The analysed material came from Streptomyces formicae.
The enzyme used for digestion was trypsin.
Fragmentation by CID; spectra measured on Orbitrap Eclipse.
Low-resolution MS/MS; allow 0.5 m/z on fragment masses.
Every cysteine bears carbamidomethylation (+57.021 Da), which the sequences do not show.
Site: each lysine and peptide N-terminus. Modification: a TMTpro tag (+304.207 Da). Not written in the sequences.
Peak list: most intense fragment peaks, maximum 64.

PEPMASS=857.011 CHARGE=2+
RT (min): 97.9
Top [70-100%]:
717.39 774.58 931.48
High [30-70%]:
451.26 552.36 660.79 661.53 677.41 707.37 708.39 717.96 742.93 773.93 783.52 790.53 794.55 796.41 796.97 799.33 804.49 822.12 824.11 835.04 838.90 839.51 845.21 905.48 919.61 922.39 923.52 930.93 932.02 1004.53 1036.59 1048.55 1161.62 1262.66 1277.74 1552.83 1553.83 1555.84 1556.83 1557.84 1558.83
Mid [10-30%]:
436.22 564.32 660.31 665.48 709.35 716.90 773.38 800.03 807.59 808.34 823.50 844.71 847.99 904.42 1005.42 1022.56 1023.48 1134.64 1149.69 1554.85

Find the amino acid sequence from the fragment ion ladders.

Precursor record: m/z 857.011 | charge 2+ | neutral mass 1712.007 Da.

y series, read from the C-terminus, beginning at water plus a proton (19.018):
y1 451.26: +432.24 = K(+304.21)
y2 552.36: +101.10 = T
y3 665.48: +113.12 = L/I
y4 794.55: +129.07 = E
y5 923.52: +128.97 = E
y6 1036.59: +113.07 = L/I
y7 1149.69: +113.10 = L/I
y ion 1277.74: +128.05 = possibly Q, or A + G
From the last y ion up to MH+: 435.27 = M with the terminal +304.21

b series, N-terminal end first, starting from the mass of a proton (1.007):
b1 436.22: +435.21 = M with the terminal +304.21
b ion 564.32: +128.10 = possibly Q, or A + G
b ion 677.41: +113.09 = L/I
b ion 790.53: +113.12 = L/I
b ion 919.61: +129.08 = E
b ion 1048.55: +128.94 = E
b ion 1161.62: +113.07 = L/I
b ion 1262.66: +101.04 = T
Final b -> MH+ less water: 432.34 = K(+304.21)

From these steps alone: M[128.10]LLEELTK. Leu and Ile weigh the same, so both are written L.

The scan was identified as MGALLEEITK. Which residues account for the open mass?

GA accounts for the 128.10 gap (calc. 128.059).
The peptide's calculated mass is 1712.004 Da.

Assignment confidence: high
Peak labels: y5 (923.52) | b8 (1161.62) | b7 (1048.55) | y9 (1277.74) | y2 (552.36) | b5 (790.53) | y1 (451.26) | y6 (1036.59) | y4 (794.55) | b4 (677.41) | b6 (919.61) | b9 (1262.66) | b3 (564.32) | y3 (665.48) | b4-NH3 (660.31) | y7 (1149.69) | b1 (436.22) | precursor-H2O^2 (847.99)